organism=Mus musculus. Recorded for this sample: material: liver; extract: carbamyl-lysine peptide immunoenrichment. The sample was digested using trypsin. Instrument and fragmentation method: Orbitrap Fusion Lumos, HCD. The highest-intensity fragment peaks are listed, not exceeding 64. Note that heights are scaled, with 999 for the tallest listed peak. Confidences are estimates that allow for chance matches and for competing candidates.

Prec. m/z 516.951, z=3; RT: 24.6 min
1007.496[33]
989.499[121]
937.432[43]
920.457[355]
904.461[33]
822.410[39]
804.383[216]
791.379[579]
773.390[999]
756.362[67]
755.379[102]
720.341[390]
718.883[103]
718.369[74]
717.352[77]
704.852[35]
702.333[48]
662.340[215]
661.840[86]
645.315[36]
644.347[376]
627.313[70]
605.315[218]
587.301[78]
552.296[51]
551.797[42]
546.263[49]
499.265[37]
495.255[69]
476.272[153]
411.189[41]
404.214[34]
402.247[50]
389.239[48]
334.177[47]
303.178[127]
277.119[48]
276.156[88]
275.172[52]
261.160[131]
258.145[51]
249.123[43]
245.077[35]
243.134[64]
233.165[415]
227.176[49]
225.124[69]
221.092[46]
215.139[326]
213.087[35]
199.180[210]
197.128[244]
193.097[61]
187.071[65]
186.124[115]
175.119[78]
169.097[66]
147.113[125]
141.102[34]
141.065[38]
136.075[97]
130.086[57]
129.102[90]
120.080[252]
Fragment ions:
y(1)-H2O: 129.10
y(1)-NH3: 130.09
immonium Y: 136.08
y(1): 147.11
a(2): 199.18
b(2): 227.18
y(3)-NH3: 258.15
y(3): 275.17
y(4): 404.21
y(9)++: 495.26
y(10)++: 551.80
y(10)++ 13C: 552.30
y(12)++: 661.84
y(7): 717.35
y(8): 804.38
y(9): 989.50
Assignment: ILGYIK(cam)SGQQEGAK (prob. 0.90)
PTMs: carbamidomethylation on K6
Matched intensity: 18%
Cleavages seen: 8 of 13
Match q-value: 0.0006
Organism: Mus musculus
Neutral mass: 1547.831 Da
Residues whose order the peaks leave open: G3-Y4, G8-Q10, G12-A13